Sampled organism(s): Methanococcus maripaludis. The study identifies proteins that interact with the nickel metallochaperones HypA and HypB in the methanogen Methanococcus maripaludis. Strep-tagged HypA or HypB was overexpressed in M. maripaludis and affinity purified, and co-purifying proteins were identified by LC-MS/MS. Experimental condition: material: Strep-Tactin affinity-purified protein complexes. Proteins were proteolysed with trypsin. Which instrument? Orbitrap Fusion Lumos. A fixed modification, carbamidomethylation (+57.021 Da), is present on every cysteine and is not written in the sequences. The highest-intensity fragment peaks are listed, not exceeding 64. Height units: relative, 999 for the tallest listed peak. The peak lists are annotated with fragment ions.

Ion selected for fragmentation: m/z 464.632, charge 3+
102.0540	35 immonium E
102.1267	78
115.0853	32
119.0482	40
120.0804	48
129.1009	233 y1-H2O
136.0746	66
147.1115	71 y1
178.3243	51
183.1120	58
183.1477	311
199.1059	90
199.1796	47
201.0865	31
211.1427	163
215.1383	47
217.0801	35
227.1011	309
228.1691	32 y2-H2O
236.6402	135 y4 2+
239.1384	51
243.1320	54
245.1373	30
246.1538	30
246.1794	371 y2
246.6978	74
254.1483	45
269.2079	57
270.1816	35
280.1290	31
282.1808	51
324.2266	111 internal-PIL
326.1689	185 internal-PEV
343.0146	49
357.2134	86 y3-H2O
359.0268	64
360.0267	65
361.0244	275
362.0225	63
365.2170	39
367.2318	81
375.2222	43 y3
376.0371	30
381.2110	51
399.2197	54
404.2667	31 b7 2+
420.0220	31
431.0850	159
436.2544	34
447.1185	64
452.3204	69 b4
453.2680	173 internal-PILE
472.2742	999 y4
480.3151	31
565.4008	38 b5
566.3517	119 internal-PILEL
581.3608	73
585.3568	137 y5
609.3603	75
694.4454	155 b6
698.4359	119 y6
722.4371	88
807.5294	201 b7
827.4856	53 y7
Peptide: IKPILELIPEVK - very high, 99%
Mods: none
Molecular formula: C67H118N14O17
Bonds covered: 8 of 11
Protein's organism: Methanococcus maripaludis
Precursor neutral mass: 1390.874 Da
Residues the ladder does not order: I1-I4